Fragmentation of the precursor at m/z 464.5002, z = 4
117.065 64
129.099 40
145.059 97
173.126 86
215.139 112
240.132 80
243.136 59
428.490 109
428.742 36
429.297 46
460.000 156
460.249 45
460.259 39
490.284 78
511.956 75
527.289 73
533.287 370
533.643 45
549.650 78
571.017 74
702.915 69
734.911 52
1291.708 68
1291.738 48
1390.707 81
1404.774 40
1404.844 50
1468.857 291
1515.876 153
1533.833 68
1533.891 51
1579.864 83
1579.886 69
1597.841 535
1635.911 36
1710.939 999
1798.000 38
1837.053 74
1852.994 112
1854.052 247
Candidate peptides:
  GSLELM(+15.99)VHRRLLKDDG, probability 0.85
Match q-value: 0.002 | Species: Homo sapiens | Observed mass: 1853.972 Da
Explained peaks: a2 at 117.065, b2 at 145.059, int. LE-CO at 215.139, b3-H2O at 240.132, int. LE at 243.136, y14++++ at 428.490, y14++++ isotope at 428.742, parent-H2O++++ at 460.000, parent-NH3++++ at 460.249, parent-H2O++++ isotope at 460.259, y12+++ at 490.284, y13+++ at 533.287, b12-NH3++ at 702.915, y12++ at 734.911, b11-NH3 at 1291.708, y11-CH4SO at 1291.738, b12-NH3 at 1404.774, y12 at 1468.857, y13-H2O at 1579.864, y13 at 1597.841, y14 at 1710.939, y15 at 1798.000

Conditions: The biological material was derived from Homo sapiens. The spectra come from peptides that were not subjected to protease digestion. Measurements were performed with TripleTOF 5600 as the instrument.